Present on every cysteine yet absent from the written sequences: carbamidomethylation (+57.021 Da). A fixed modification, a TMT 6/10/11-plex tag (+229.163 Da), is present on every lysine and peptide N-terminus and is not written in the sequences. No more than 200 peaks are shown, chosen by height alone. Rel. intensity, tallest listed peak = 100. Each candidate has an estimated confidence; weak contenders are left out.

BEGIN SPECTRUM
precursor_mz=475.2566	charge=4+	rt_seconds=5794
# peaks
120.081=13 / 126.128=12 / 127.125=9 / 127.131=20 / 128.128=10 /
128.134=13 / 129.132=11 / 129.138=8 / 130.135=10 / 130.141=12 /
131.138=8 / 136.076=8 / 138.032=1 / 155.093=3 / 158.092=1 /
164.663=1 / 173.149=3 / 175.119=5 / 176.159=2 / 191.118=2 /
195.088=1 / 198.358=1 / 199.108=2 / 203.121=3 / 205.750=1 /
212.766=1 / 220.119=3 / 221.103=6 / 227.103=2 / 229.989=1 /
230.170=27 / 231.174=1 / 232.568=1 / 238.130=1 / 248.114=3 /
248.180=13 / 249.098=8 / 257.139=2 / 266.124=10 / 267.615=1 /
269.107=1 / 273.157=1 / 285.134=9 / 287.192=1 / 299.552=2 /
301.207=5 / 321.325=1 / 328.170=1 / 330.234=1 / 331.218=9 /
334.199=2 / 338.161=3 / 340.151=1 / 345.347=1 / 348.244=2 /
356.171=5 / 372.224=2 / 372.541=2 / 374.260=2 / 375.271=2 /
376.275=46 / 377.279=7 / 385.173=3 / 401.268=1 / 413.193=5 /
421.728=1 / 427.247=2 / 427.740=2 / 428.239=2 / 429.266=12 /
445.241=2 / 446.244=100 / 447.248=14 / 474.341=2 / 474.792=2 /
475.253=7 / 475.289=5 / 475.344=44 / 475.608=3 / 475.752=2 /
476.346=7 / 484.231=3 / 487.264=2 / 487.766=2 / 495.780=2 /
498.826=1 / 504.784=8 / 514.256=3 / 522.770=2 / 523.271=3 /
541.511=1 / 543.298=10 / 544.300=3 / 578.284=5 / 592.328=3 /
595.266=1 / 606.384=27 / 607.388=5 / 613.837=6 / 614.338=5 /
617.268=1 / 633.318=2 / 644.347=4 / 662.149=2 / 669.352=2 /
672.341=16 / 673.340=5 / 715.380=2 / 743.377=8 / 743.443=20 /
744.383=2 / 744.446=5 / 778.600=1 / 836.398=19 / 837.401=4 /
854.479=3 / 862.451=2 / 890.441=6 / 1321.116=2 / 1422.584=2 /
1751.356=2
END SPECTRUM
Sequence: TDPEAFHQHMVK [99%]
Error: +2.7 ppm
Bonds covered: 10 of 11
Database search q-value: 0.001
From protein: NBAS subunit of NRZ tethering complex (NBAS, A2RRP1)
Position in protein: 1734-1745
Precursor neutral mass: 1896.997 Da
Ion assignments: b2 (446.244), y1 (376.275), y3 (606.384), cleaved tag (230.170), reporter (127.131), y4 (743.443), b4 (672.341), b2 13C (447.248), F immonium (120.081), reporter (128.134), reporter (126.128), reporter (130.141), reporter (129.132), int. HQ (266.124), reporter (130.135), b3 (543.298), reporter (128.128), b1 (331.218), reporter (127.125), int. FH (285.134), reporter (131.138), y6++ (504.784), reporter (129.138), b5 (743.377), precursor++++ (475.253), y1 13C (377.279), b6 (890.441), y8++ (613.837), y4 13C (744.446), int. AFH (356.171), int. FHQ (413.193), b4 13C (673.340), y8++ 13C (614.338), b8++ (578.284), y3 13C (607.388), a4 (644.347), y5-NH3 (854.479), b3 13C (544.300), b7++ (514.256), y11+++ (523.271), int. AFHQ (484.231), b2-H2O (428.239), y5-NH3++ (427.740), y4++ (372.224), b5 13C (744.383), int. PE-CO (199.108), a6 (862.451), a5 (715.380), int. FH-CO (257.139), y9-H2O++ (669.352), int. PE (227.103), int. HM (269.107), int. HQ-CO (238.130), cleaved tag 13C (231.174)

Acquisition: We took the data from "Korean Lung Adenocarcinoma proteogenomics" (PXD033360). Sampled organism(s): Homo sapiens. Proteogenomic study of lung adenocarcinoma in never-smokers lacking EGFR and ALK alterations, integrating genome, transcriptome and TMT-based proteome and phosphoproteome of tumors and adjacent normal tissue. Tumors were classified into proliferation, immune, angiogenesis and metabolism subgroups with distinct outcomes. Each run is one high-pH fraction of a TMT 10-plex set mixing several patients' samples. Sample details: material: lung tissue; clinical group: never-smoker lung adenocarcinoma without EGFR or ALK alteration; extract: tryptic peptides, high-pH reversed-phase fraction, global proteome; fraction: 10. The sample was digested using trypsin. Fragmentation: HCD; instrument: Q Exactive.